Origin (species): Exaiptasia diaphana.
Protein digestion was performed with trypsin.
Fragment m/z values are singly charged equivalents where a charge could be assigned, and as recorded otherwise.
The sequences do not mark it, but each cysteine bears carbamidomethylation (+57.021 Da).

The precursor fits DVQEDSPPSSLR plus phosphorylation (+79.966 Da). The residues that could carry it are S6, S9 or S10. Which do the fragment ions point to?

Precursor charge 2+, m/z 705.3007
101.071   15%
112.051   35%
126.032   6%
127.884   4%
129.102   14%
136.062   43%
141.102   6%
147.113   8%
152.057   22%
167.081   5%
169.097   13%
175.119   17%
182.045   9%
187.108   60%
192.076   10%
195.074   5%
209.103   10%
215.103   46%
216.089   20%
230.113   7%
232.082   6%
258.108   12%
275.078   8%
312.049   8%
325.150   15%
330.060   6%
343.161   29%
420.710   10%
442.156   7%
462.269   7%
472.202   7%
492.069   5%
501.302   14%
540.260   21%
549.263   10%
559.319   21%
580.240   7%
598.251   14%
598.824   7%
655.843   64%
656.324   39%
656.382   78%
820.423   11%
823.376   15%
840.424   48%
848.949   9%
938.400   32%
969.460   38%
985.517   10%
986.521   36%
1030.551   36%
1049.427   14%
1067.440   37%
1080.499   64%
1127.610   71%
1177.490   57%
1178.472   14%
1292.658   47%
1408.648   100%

The modification is placed on S6, which gives DVQEDS(ph)PPSSLR. On the basis of y4 at 462.269, y5 at 559.319 and y6 at 656.382, the site that fits is S6, not S9. Ion evidence (y4 at 462.269, y5 at 559.319 and y6 at 656.382) fits S6, not S10.

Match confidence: 0.99
Fragment assignments:
y6: 656.382
a2: 187.108
y10-18: 1177.490
y8-98: 840.424
b2: 215.103
prec-98(2+): 656.324
y9-98: 969.460
y9: 1067.440
y8: 938.400
b3: 343.161
y5: 559.319
y1: 175.119
imm Q: 101.071
y7: 823.376
b3-18: 325.150
y10(2+): 598.251
y9-18: 1049.427
y10-17: 1178.472
int. QE: 258.108
y8-98(2+): 420.710
y10-98(2+): 549.263
b4: 472.202
y4: 462.269
int. QE-28: 230.113